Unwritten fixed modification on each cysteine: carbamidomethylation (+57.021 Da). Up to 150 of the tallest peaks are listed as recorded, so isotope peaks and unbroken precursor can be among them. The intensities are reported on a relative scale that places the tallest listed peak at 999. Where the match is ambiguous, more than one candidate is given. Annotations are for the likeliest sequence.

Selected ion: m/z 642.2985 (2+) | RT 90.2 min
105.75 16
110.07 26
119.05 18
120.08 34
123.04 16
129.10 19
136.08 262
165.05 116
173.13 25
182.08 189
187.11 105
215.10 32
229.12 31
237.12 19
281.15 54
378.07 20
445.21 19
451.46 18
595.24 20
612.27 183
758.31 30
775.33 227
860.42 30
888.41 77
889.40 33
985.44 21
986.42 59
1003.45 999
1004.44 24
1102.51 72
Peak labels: 182.08: y1 +Y; 281.15: y2 +V; 612.27: b5; 775.33: b6 +Y; 888.41: b7 +L; 1003.45: b8 +D; 1102.51: b9 +V; 595.24: b5-NH3; 758.31: b6-NH3; 985.44: b8-H2O; 986.42: b8-NH3; 860.42: a7; 187.11: int. DV-CO; 215.10: int. DV; 229.12: int. LD; 136.08: imm Y; 1004.44: b8 13C
Top candidate: NPREDYLDVY [firm, 99%]
Mods: none; Chemical formula: C57H82N14O20; Precursor mass error: -0.4 ppm; Bond coverage: 5 of 9; Peptide ends: one end was not made by the enzyme

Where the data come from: Cleaved with trypsin. Instrument for these spectra: Q Exactive Plus.